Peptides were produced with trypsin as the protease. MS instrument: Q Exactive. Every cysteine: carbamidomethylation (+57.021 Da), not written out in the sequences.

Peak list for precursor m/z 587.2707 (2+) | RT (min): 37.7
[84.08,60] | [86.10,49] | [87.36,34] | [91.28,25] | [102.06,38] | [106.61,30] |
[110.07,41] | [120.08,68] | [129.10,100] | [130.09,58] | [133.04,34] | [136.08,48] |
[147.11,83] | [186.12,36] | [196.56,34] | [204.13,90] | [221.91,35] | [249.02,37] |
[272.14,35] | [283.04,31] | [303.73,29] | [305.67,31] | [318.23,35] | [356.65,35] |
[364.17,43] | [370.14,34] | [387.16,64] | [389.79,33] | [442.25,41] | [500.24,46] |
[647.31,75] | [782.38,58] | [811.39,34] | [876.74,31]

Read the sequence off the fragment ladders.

The precursor has m/z 587.2707 and charge 2+, which gives a neutral mass of 1172.527 Da.

Here is the y series, read from the C-terminus and starting from water plus a proton (19.018):
y1 147.11: +128.09 = K
y2 204.13: +57.02 = G
y3 364.17: +160.04 = C(+57.02)
From the last y ion up to MH+: 809.36 = unidentified residues

b ladder (N-terminus first), start = proton (1.007):
b2 272.14: +271.13 = a gap that could be D + R
b3 387.16: +115.02 = D
b4 500.24: +113.08 = L/I
b5 647.31: +147.07 = F

Joining the ladders at b 647.31 and y 364.17: 163.06 = Y

Combined: [gap 271.13]DLFYCGK. These steps give only the mass of each gap. Leu and Ile weigh the same, so both are written L.

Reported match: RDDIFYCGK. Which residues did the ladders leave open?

271.13 = RD (calculated 271.128)
The whole peptide comes to 1172.528 Da, against 1172.527 measured.

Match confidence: firm
Assignments:
* 84.08 = K-NH3 immonium
* 86.10 = L/I immonium
* 120.08 = F immonium
* 129.10 = y(1)-H2O
* 130.09 = y(1)-NH3
* 133.04 = C(cam) immonium
* 136.08 = Y immonium
* 147.11 = y(1)
* 186.12 = y(2)-H2O
* 204.13 = y(2)
* 272.14 = b(2)
* 364.17 = y(3)
* 370.14 = b(3)-NH3
* 387.16 = b(3)
* 500.24 = b(4)
* 647.31 = b(5)